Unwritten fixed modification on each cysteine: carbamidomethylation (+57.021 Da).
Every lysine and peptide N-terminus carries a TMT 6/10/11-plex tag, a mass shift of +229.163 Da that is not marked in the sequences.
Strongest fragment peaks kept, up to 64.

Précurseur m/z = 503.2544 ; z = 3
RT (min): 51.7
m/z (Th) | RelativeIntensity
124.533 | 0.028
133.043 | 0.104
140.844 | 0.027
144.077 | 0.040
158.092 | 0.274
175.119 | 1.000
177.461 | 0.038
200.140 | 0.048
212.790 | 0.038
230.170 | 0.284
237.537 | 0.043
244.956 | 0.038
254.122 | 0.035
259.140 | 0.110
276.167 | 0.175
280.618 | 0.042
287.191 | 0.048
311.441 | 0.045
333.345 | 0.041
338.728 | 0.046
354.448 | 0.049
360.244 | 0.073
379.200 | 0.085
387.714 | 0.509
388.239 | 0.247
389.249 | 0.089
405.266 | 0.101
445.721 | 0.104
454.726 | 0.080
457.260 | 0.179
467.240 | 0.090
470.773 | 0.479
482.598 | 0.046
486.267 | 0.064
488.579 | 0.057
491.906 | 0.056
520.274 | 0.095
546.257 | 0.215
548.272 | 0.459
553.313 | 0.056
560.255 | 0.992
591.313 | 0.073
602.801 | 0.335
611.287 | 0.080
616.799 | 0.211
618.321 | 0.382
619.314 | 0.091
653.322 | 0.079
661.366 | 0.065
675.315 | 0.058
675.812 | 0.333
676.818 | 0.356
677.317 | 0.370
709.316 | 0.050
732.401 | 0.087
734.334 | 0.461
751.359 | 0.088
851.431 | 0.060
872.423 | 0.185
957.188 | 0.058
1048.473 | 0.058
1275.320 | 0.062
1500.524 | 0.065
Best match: GTCADRDNLTR
Certainty: 99%
Modifications: only the fixed ones
Formula: C56[13C]4H103N20[15N]O22S
Calculated mass: 1506.7412 Da
Mass error: +0.1 ppm
Share of listed intensity explained: 59%
Cleavages seen: 8 of 10
Protein's organism: Homo sapiens
Residues whose order the peaks leave open: A4-D5, D7-N8
Assigned peaks: {"133.043": "imm. C(cam)", "158.092": "y1-17", "175.119": "y1", "230.170": "whole tag", "259.140": "y2-17", "276.167": "y2", "287.191": "b1", "360.244": "a2", "379.200": "y6-17(2+)", "387.714": "y6(2+)", "388.239": "b2", "389.249": "y3", "445.721": "b6(2+)", "486.267": "y4-17", "520.274": "a3", "548.272": "b3", "560.255": "b8(2+)", "611.287": "y10(2+)", "616.799": "b9(2+)", "618.321": "y5", "734.334": "b5", "872.423": "b6-18"}

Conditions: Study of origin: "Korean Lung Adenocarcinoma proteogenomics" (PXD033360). organism=Homo sapiens. Conditions of this sample: material: lung tissue; clinical group: never-smoker lung adenocarcinoma without EGFR or ALK alteration; extract: tryptic peptides, high-pH reversed-phase fraction, global proteome; fraction: 12. Digestion was done with trypsin. Fragmentation was carried out by HCD, with Q Exactive as the instrument.